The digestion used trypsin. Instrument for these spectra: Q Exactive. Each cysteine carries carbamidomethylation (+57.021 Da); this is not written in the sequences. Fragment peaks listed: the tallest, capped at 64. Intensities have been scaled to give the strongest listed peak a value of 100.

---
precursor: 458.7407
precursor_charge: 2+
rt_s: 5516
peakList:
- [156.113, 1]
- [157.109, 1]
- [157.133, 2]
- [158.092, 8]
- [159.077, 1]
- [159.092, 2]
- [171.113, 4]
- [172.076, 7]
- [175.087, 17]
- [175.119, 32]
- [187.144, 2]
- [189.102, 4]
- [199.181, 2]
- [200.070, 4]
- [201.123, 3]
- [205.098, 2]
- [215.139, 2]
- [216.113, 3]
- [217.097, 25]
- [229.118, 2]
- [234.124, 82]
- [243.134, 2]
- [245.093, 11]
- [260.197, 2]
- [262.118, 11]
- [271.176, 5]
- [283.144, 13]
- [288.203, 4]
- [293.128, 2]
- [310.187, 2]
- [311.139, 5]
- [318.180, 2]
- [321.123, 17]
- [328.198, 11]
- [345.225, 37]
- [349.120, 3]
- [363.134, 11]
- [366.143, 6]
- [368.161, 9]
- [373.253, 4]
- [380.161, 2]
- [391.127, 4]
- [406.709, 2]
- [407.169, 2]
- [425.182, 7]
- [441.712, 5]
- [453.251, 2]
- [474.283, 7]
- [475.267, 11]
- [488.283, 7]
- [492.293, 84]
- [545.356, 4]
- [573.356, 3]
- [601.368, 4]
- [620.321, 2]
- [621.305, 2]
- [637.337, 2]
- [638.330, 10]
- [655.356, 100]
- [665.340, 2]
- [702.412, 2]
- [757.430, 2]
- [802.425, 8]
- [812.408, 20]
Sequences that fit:
- NFYFGIR (0.99)
Modifications: none
Elemental formula: C45H61N11O10
Bonds covered: 6 of 6
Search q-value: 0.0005
Marked peaks:
655.356 → y5
492.293 → y4
234.124 → a2
345.225 → y3
175.119 → y1
283.144 → int. FY-CO
262.118 → b2
328.198 → y3-NH3
245.093 → b2-NH3
475.267 → y4-NH3
638.330 → y5-NH3
368.161 → int. YFG
802.425 → y6
158.092 → y1-NH3
425.182 → b3
474.283 → y4-H2O
311.139 → int. FY
271.176 → y2-NH3
288.203 → y2
171.113 → int. GI
318.180 → int. FGI
407.169 → b3-H2O
205.098 → int. FG
157.109 → y1-H2O